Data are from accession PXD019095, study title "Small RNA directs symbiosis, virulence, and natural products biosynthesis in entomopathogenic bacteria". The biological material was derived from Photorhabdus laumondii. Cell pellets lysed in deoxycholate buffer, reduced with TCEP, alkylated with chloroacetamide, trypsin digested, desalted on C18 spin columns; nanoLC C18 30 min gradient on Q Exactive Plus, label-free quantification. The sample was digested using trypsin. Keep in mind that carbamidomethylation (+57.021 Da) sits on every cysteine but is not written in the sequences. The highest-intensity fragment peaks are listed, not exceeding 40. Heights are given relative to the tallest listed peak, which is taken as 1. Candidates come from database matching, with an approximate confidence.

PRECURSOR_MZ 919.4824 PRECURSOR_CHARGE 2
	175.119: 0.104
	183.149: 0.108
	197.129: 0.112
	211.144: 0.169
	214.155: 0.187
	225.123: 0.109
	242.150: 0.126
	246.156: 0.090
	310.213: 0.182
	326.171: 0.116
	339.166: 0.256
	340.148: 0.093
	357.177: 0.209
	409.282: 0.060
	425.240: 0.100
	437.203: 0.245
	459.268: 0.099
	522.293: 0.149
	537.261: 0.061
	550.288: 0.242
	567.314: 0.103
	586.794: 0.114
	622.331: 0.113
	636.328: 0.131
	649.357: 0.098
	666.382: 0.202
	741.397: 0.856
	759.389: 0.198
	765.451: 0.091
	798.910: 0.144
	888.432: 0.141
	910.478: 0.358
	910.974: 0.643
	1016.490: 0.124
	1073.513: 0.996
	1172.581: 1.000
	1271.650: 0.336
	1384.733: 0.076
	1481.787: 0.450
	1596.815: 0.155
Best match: QLDPLVVGQEHYNVAR [very high]
Elemental formula: C81H128N24O25; Matched intensity: 97%; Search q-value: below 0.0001; Protein's organism: Photorhabdus laumondii; Stretches of unproven order: Q1-L2, N13-V14
Matched peaks:
y(1) 175.119
internal PL-CO 183.149
internal PL 211.144
a(2) 214.155
b(2)-NH3 225.123
b(2) 242.150
y(2) 246.156
internal PLV 310.213
internal LDP 326.171
b(3)-H2O 339.166
b(3)-NH3 340.148
b(3) 357.177
internal PLVV 409.282
internal DPLV 425.240
b(4)-NH3 437.203
y(4) 459.268
y(9)^2+ 537.261
b(5)-NH3 550.288
b(5) 567.314
y(10)^2+ 586.794
y(5) 622.331
y(11)^2+ 636.328
b(6)-NH3 649.357
b(6) 666.382
y(13)^2+ 741.397
y(6) 759.389
b(7) 765.451
y(14)^2+ 798.910
y(7) 888.432
parent-H2O^2+ 910.478
parent-NH3^2+ 910.974
y(8) 1016.490
y(9) 1073.513
y(10) 1172.581
y(11) 1271.650
y(12) 1384.733
y(13) 1481.787
y(14) 1596.815